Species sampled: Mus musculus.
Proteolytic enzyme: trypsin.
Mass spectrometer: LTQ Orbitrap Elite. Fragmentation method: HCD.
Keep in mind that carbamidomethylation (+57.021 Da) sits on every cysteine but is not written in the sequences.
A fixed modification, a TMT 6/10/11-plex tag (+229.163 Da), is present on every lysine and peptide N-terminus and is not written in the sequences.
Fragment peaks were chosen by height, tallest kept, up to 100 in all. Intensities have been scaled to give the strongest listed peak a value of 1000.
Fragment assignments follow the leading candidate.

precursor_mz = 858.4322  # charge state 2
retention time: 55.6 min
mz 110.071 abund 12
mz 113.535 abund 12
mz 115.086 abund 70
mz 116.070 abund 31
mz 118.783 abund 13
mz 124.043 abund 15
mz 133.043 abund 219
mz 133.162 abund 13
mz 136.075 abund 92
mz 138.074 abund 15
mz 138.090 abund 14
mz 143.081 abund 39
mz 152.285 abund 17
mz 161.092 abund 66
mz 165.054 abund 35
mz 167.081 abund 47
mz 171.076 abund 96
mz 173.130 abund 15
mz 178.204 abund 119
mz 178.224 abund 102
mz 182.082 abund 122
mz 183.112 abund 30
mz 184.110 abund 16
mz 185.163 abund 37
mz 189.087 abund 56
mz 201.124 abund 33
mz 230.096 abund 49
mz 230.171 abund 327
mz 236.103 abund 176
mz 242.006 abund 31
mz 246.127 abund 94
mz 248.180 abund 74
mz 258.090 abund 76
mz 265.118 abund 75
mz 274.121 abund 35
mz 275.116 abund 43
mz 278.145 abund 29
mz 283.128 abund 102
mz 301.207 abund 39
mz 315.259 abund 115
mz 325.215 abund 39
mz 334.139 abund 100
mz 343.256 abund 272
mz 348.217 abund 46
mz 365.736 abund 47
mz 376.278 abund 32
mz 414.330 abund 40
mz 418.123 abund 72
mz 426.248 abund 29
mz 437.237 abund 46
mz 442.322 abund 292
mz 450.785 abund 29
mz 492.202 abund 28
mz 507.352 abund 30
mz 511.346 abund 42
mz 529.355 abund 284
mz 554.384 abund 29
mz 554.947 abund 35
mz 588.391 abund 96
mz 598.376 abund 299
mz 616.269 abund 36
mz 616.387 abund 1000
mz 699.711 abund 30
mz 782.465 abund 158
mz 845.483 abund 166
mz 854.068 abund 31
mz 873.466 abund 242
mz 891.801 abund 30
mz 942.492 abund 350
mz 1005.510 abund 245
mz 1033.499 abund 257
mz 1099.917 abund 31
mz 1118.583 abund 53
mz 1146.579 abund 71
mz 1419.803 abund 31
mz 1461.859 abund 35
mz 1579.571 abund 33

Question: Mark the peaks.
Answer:
- immonium C(cam), 133.043
- immonium Y, 136.075
- int(TS-CO), 161.092
- int(TS-H2O), 171.076
- int(VT-CO), 173.130
- y1, 182.082
- int(VT-H2O), 183.112
- int(TS), 189.087
- int(VT), 201.124
- int(PC-CO), 230.096
- tag ion, 230.171
- int(CI-CO), 246.127
- int(PC), 258.090
- y2-H2O, 265.118
- int(CI), 274.121
- y2, 283.128
- a1, 315.259
- b1, 343.256
- a2, 414.330
- int(PCC), 418.123
- b2, 442.322
- b3-H2O, 511.346
- b3, 529.355
- a4, 588.391
- b4-H2O, 598.376
- b4, 616.387
- b6, 873.466
- a7, 1005.510
- b7, 1033.499
- a8, 1118.583
- b8, 1146.579

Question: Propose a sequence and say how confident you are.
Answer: LVSSPCCIVTSTY
ID confidence: 99%
Alternative assignments: none close

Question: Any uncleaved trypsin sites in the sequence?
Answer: None.